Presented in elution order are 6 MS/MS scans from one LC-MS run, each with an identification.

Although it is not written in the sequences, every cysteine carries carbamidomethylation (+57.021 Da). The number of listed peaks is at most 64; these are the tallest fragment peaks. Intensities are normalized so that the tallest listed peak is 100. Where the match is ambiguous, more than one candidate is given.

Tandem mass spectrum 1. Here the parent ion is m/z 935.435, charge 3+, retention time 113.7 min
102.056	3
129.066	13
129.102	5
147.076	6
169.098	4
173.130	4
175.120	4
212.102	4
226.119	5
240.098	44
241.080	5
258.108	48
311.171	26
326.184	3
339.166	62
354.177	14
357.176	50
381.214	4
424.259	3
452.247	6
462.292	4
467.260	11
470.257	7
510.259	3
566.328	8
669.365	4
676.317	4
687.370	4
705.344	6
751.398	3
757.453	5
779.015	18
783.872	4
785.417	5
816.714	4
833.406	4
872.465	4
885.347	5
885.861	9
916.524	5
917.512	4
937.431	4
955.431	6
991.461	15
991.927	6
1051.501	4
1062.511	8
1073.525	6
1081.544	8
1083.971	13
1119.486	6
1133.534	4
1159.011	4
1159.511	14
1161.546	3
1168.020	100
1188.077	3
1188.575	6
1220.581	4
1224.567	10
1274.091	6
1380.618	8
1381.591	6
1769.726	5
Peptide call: EQVLPAGQIVNCDCSAAGTQGNACRK
Confidence: 99%
Ions assigned:
102.056	3	a1
129.066	13	int. AG
129.102	5	y1-H2O
147.076	6	n/a
169.098	4	int. PA
173.130	4	n/a
175.120	4	n/a
212.102	4	n/a
226.119	5	int. PAG
240.098	44	b2-H2O
241.080	5	b2-NH3
258.108	48	b2
311.171	26	n/a
326.184	3	n/a
339.166	62	b3-H2O
354.177	14	int. PAGQ
357.176	50	b3
381.214	4	n/a
424.259	3	n/a
452.247	6	b4-H2O
462.292	4	n/a
467.260	11	int. PAGQI
470.257	7	b4
510.259	3	n/a
566.328	8	int. PAGQIV
669.365	4	n/a
676.317	4	n/a
687.370	4	n/a
705.344	6	y6
751.398	3	n/a
757.453	5	n/a
779.015	18	n/a
783.872	4	n/a
785.417	5	n/a
816.714	4	y23(3+)
833.406	4	y7
872.465	4	n/a
885.347	5	y16(2+)
885.861	9	n/a
916.524	5	n/a
917.512	4	n/a
937.431	4	n/a
955.431	6	n/a
991.461	15	y9
991.927	6	n/a
1051.501	4	n/a
1062.511	8	y10
1073.525	6	n/a
1081.544	8	n/a
1083.971	13	y20(2+)
1119.486	6	y21(2+)
1133.534	4	y11
1159.011	4	y22-H2O(2+)
1159.511	14	y22-NH3(2+)
1161.546	3	n/a
1168.020	100	y22(2+)
1188.077	3	n/a
1188.575	6	n/a
1220.581	4	y12
1224.567	10	y23(2+)
1274.091	6	y24(2+)
1380.618	8	y13
1381.591	6	n/a
1769.726	5	y16

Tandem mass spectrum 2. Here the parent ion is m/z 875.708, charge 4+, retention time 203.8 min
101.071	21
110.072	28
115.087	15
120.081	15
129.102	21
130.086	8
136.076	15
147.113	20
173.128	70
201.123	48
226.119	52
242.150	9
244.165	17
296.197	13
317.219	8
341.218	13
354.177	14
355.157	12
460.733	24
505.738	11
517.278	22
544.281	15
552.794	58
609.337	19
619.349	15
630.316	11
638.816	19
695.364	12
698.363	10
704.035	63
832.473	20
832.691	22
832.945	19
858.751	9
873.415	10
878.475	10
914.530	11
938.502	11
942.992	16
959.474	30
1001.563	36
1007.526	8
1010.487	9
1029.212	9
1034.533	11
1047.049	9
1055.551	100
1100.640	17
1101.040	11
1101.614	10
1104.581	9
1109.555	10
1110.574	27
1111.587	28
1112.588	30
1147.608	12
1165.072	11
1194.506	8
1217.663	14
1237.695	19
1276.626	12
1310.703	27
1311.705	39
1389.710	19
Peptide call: GDPQQQSITHIAIPQEAYNAVHVSGSPTALAAVK with an M+1 precursor
Confidence: 90%
Ions assigned:
101.071	21	imm Q
110.072	28	imm H
115.087	15	n/a
120.081	15	n/a
129.102	21	y1-H2O
130.086	8	y1-NH3
136.076	15	imm Y
147.113	20	y1
173.128	70	n/a
201.123	48	n/a
226.119	52	n/a
242.150	9	int. AAV
244.165	17	n/a
296.197	13	n/a
317.219	8	y3
341.218	13	n/a
354.177	14	int. PQQ
355.157	12	n/a
460.733	24	n/a
505.738	11	n/a
517.278	22	n/a
544.281	15	n/a
552.794	58	n/a
609.337	19	n/a
619.349	15	y13(2+)
630.316	11	n/a
638.816	19	b12(2+)
695.364	12	b13(2+)
698.363	10	n/a
704.035	63	y21(3+)
832.473	20	n/a
832.691	22	n/a
832.945	19	n/a
858.751	9	n/a
873.415	10	n/a
878.475	10	y18(2+)
914.530	11	y10
938.502	11	n/a
942.992	16	y19(2+)
959.474	30	n/a
1001.563	36	y11
1007.526	8	n/a
1010.487	9	n/a
1029.212	9	n/a
1034.533	11	n/a
1047.049	9	n/a
1055.551	100	y21(2+)
1100.640	17	y12
1101.040	11	n/a
1101.614	10	n/a
1104.581	9	n/a
1109.555	10	n/a
1110.574	27	n/a
1111.587	28	n/a
1112.588	30	n/a
1147.608	12	y23(2+)
1165.072	11	n/a
1194.506	8	n/a
1217.663	14	n/a
1237.695	19	y13
1276.626	12	b12
1310.703	27	n/a
1311.705	39	n/a
1389.710	19	b13

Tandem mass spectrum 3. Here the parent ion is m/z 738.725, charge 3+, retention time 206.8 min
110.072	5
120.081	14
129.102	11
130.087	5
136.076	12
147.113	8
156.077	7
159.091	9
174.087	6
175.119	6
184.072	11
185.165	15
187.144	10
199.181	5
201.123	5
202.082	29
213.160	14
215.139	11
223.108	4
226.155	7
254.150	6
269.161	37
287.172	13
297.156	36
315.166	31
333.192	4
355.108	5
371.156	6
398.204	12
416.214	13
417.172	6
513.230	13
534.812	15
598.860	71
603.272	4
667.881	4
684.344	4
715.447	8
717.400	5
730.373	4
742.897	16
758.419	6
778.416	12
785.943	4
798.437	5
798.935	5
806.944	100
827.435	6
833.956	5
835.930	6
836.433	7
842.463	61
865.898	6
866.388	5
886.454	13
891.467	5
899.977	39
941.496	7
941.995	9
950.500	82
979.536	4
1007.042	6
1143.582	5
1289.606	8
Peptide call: (+43.01)-GTITDAPGFDPLRDAEVLRK
Confidence: 90%
Ions assigned:
110.072	5	n/a
120.081	14	imm F
129.102	11	y1-H2O
130.087	5	y1-NH3
136.076	12	n/a
147.113	8	y1
156.077	7	n/a
159.091	9	n/a
174.087	6	a2
175.119	6	n/a
184.072	11	b2-H2O
185.165	15	int. VL-CO
187.144	10	int. TI-CO
199.181	5	n/a
201.123	5	n/a
202.082	29	b2
213.160	14	int. VL
215.139	11	int. TI
223.108	4	n/a
226.155	7	n/a
254.150	6	n/a
269.161	37	n/a
287.172	13	a3
297.156	36	b3-H2O
315.166	31	b3
333.192	4	n/a
355.108	5	n/a
371.156	6	n/a
398.204	12	b4-H2O
416.214	13	b4
417.172	6	n/a
513.230	13	b5-H2O
534.812	15	n/a
598.860	71	y10(2+)
603.272	4	n/a
667.881	4	n/a
684.344	4	n/a
715.447	8	y6
717.400	5	n/a
730.373	4	n/a
742.897	16	n/a
758.419	6	y13(2+)
778.416	12	n/a
785.943	4	n/a
798.437	5	y14-NH3(2+)
798.935	5	y14-NH3(2+) isotope
806.944	100	y14(2+)
827.435	6	n/a
833.956	5	y15-NH3(2+)
835.930	6	n/a
836.433	7	n/a
842.463	61	y15(2+)
865.898	6	n/a
866.388	5	n/a
886.454	13	n/a
891.467	5	y16-NH3(2+)
899.977	39	y16(2+)
941.496	7	y17-H2O(2+)
941.995	9	y17-NH3(2+)
950.500	82	y17(2+)
979.536	4	n/a
1007.042	6	y18(2+)
1143.582	5	n/a
1289.606	8	n/a

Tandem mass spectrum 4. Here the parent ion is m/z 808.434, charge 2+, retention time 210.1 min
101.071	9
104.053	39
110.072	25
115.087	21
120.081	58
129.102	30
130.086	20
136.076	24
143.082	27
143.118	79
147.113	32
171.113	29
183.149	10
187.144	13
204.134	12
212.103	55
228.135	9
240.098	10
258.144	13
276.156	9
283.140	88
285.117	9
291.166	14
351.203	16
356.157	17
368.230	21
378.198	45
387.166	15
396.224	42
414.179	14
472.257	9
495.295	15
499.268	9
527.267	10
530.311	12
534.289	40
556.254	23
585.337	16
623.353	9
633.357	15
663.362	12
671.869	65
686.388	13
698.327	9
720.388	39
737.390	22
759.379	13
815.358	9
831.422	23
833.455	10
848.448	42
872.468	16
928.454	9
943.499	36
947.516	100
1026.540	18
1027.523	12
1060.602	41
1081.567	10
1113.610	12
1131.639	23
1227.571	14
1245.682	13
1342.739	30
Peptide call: (+43.01)-VMPNAIVQSVGVSSGK
Confidence: 90%
Ions assigned:
101.071	9	imm Q
104.053	39	imm M
110.072	25	n/a
115.087	21	a1
120.081	58	n/a
129.102	30	y1-H2O
130.086	20	y1-NH3
136.076	24	n/a
143.082	27	b1
143.118	79	n/a
147.113	32	y1
171.113	29	n/a
183.149	10	n/a
187.144	13	n/a
204.134	12	y2
212.103	55	int. PN
228.135	9	int. VQ
240.098	10	n/a
258.144	13	n/a
276.156	9	n/a
283.140	88	int. PNA
285.117	9	n/a
291.166	14	y3
351.203	16	n/a
356.157	17	n/a
368.230	21	n/a
378.198	45	y4
387.166	15	n/a
396.224	42	int. PNAI
414.179	14	int. MPNA
472.257	9	n/a
495.295	15	int. PNAIV
499.268	9	n/a
527.267	10	n/a
530.311	12	n/a
534.289	40	y6
556.254	23	b5
585.337	16	n/a
623.353	9	int. PNAIVQ
633.357	15	y7
663.362	12	y14-NH3(2+)
671.869	65	y14(2+)
686.388	13	n/a
698.327	9	n/a
720.388	39	y8
737.390	22	y15(2+)
759.379	13	n/a
815.358	9	n/a
831.422	23	y9-NH3
833.455	10	n/a
848.448	42	y9
872.468	16	n/a
928.454	9	n/a
943.499	36	n/a
947.516	100	y10
1026.540	18	n/a
1027.523	12	n/a
1060.602	41	y11
1081.567	10	n/a
1113.610	12	n/a
1131.639	23	y12
1227.571	14	n/a
1245.682	13	y13
1342.739	30	y14

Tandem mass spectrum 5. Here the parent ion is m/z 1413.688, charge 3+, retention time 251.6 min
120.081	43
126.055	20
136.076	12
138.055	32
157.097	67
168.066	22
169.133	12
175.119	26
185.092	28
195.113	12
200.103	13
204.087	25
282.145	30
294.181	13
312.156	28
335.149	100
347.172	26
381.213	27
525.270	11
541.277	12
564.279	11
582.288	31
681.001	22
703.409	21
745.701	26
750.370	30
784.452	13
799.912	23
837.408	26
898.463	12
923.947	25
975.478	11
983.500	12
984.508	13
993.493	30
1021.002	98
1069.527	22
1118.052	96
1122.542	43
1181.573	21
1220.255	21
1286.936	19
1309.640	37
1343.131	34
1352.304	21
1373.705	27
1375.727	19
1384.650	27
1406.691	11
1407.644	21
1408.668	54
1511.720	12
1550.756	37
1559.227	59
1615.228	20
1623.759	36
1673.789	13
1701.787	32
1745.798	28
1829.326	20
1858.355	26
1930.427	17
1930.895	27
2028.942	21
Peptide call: SPPVGSGPASGVEPTSFPVESEAVMEDVLRPLEQALEDCR
Confidence: 85%
Next best: PSPVGSGPASGVEPTSFPVESEAVMEDVLRPLEQALEDCR 5%
These differ by one swap of neighbours.
Ions assigned, taking the likeliest candidate:
120.081	43	imm F
126.055	20	n/a
136.076	12	n/a
138.055	32	n/a
157.097	67	a2
168.066	22	n/a
169.133	12	n/a
175.119	26	y1
185.092	28	b2
195.113	12	int. PP
200.103	13	int. QA
204.087	25	n/a
282.145	30	b3
294.181	13	int. PPV
312.156	28	n/a
335.149	100	y2
347.172	26	n/a
381.213	27	b4
525.270	11	b6
541.277	12	n/a
564.279	11	b7-H2O
582.288	31	b7
681.001	22	n/a
703.409	21	n/a
745.701	26	n/a
750.370	30	b9
784.452	13	n/a
799.912	23	y13(2+)
837.408	26	b10
898.463	12	n/a
923.947	25	n/a
975.478	11	b12-H2O
983.500	12	n/a
984.508	13	n/a
993.493	30	b12
1021.002	98	n/a
1069.527	22	n/a
1118.052	96	n/a
1122.542	43	b13
1181.573	21	n/a
1220.255	21	n/a
1286.936	19	n/a
1309.640	37	n/a
1343.131	34	y23(2+)
1352.304	21	n/a
1373.705	27	n/a
1375.727	19	n/a
1384.650	27	n/a
1406.691	11	n/a
1407.644	21	n/a
1408.668	54	n/a
1511.720	12	n/a
1550.756	37	y27-NH3(2+)
1559.227	59	y27(2+)
1615.228	20	y28-NH3(2+)
1623.759	36	y28(2+)
1673.789	13	n/a
1701.787	32	y30(2+)
1745.798	28	n/a
1829.326	20	n/a
1858.355	26	n/a
1930.427	17	n/a
1930.895	27	n/a
2028.942	21	n/a

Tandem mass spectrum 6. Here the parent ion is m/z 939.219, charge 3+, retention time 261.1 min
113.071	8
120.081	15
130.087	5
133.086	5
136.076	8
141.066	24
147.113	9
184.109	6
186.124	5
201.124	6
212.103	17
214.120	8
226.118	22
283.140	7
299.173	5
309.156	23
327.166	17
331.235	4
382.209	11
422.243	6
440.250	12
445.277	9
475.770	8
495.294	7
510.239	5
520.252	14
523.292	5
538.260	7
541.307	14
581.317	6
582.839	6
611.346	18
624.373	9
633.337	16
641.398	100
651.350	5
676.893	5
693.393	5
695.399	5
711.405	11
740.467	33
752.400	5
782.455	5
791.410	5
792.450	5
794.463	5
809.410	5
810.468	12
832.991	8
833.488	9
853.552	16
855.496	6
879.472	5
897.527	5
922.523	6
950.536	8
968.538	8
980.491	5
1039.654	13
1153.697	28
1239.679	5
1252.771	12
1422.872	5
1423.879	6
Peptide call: (+43.01)-PAPQTLTGLVSALTGLVNVSLVPVNALK
Confidence: 99%
Ions assigned:
113.071	8	a1
120.081	15	n/a
130.087	5	y1-NH3
133.086	5	n/a
136.076	8	n/a
141.066	24	b1
147.113	9	y1
184.109	6	a2
186.124	5	int. VN-CO
201.124	6	int. SL
212.103	17	b2
214.120	8	int. VN
226.118	22	int. PQ
283.140	7	n/a
299.173	5	int. NAL
309.156	23	b3
327.166	17	int. PQT
331.235	4	y3
382.209	11	int. PVNA
422.243	6	n/a
440.250	12	int. PQTL
445.277	9	y4
475.770	8	n/a
495.294	7	int. PVNAL
510.239	5	n/a
520.252	14	b5-H2O
523.292	5	n/a
538.260	7	b5
541.307	14	n/a
581.317	6	n/a
582.839	6	n/a
611.346	18	n/a
624.373	9	y6-NH3
633.337	16	b6-H2O
641.398	100	y6
651.350	5	b6
676.893	5	n/a
693.393	5	n/a
695.399	5	n/a
711.405	11	n/a
740.467	33	y7
752.400	5	b7
782.455	5	n/a
791.410	5	b8-H2O
792.450	5	n/a
794.463	5	n/a
809.410	5	b8
810.468	12	n/a
832.991	8	n/a
833.488	9	n/a
853.552	16	y8
855.496	6	n/a
879.472	5	n/a
897.527	5	n/a
922.523	6	n/a
950.536	8	n/a
968.538	8	n/a
980.491	5	n/a
1039.654	13	y10
1153.697	28	y11
1239.679	5	n/a
1252.771	12	y12
1422.872	5	y14
1423.879	6	y14 isotope

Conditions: The biological source of the sample is Homo sapiens. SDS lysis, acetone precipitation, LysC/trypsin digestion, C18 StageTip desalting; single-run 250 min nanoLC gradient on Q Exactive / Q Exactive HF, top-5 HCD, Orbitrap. The sample was digested using trypsin. Fragmentation mode: HCD.